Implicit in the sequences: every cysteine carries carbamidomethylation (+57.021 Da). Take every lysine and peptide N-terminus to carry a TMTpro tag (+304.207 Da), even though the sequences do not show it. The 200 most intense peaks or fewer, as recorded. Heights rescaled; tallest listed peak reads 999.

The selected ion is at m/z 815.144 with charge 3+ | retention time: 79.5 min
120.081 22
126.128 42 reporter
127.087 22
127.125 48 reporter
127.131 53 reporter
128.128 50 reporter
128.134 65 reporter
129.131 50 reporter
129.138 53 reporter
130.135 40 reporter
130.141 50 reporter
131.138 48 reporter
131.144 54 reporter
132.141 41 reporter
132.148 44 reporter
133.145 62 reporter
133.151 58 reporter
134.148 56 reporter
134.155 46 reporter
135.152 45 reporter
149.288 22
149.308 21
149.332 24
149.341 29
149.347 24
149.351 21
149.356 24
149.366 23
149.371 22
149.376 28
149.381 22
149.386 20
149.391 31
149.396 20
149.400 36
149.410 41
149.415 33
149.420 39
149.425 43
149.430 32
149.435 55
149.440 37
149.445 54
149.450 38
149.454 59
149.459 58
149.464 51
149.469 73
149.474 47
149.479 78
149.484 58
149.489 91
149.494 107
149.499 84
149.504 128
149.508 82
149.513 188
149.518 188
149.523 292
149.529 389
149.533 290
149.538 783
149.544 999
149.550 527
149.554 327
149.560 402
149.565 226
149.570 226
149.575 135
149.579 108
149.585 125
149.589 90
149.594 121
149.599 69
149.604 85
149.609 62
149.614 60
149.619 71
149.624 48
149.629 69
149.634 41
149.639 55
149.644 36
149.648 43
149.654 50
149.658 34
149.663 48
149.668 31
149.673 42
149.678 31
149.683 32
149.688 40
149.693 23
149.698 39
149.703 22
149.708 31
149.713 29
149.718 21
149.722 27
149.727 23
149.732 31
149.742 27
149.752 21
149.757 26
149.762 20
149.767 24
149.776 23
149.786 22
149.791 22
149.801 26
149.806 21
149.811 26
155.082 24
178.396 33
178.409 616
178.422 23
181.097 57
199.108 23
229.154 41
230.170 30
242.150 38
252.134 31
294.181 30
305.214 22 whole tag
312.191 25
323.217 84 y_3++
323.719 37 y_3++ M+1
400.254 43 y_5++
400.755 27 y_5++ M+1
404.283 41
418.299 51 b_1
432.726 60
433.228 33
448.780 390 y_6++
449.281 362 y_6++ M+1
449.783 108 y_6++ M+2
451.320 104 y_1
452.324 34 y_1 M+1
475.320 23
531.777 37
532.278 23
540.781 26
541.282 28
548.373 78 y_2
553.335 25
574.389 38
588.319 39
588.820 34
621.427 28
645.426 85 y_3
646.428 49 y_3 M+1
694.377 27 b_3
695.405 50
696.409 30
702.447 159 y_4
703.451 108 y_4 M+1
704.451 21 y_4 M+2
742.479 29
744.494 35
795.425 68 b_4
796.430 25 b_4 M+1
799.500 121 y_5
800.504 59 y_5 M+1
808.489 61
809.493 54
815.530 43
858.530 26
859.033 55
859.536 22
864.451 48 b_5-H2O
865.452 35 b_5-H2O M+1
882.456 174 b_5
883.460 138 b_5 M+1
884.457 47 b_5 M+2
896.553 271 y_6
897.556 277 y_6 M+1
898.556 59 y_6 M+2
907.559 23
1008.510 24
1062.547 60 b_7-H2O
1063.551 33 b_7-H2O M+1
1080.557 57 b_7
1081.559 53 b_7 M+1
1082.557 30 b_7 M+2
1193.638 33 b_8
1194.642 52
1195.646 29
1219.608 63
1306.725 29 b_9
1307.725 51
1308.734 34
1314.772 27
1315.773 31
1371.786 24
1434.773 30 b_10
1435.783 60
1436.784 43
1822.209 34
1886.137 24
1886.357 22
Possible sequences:
- IM(+15.99)ETSPTLLQIPPGPPK: 99%
Mods: oxidation on M2
Elemental formula: C99[13C]14H189N21[15N]4O31S
Monoisotopic mass: 2442.4053 Da
Matched intensity: 28%
Cleavages seen: 14 of 16
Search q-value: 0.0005
Protein: Rab11 family-interacting protein 5 (RAB11FIP5, Q9BXF6)
Location: 637-653
Protein's organism: Homo sapiens
Residues whose order the peaks leave open: M2-E3, P6-T7

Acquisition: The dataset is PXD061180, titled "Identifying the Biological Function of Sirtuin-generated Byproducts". The sample was obtained from Homo sapiens. Sample conditions: strain: HCT116; material: cell lysate; extract: soluble fraction after 48-58 °C heat gradient; multiplexed treatments: water control, O-acetyl-ADP-ribose, ADP-ribose, nicotinamide, NAD, AMP (1 mM each). The proteins had been digested by trypsin. The instrument was Orbitrap Fusion Lumos, and the fragmentation method was HCD.